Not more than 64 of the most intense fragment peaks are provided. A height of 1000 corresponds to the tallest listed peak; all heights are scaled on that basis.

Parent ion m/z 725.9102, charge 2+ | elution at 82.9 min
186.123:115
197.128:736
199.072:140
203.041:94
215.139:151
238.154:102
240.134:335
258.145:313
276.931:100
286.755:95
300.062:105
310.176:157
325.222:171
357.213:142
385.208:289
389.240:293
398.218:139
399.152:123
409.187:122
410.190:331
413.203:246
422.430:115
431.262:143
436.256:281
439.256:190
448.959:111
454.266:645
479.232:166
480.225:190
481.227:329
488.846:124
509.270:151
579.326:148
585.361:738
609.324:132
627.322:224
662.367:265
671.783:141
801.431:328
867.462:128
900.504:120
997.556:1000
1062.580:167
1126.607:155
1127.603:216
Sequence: PVKEPVSEPVIEK
Est. probability: 99%
Modifications: none | Formula: C66H111N15O21 | Calculated mass: 1449.8079 Da | Intensity explained: 57% | Backbone bonds with an ion: 7 of 12 | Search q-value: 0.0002 | Source protein: Uncharacterized protein (CT1940, Q8KB51) | Measured neutral mass: 1449.806 Da | Order taken from the database: P1-V2, S7-E8, P9-V10, I11-K13
Assigned peaks: 389.240 is y3, 585.361 is y5, 801.431 is y7, 900.504 is y8, 997.556 is y9, 1126.607 is y10, 197.128 is b2, 325.222 is b3, 454.266 is b4, 1062.580 is b10, 258.145 is y2-H2O, 436.256 is b4-H2O, 579.326 is b11-H2O++, 357.213 is internal VKE, 413.203 is internal EPVS, 439.256 is internal EPVI, 609.324 is internal PVSEPV, 1127.603 is y10 13C

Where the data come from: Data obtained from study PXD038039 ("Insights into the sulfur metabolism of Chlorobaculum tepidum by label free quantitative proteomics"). The sample originates from Chlorobaculum tepidum TLS. The sample: material: whole cell lysate; time: 20 hours post incubation. Peptides were produced with trypsin as the protease. Acquired with HCD fragmentation.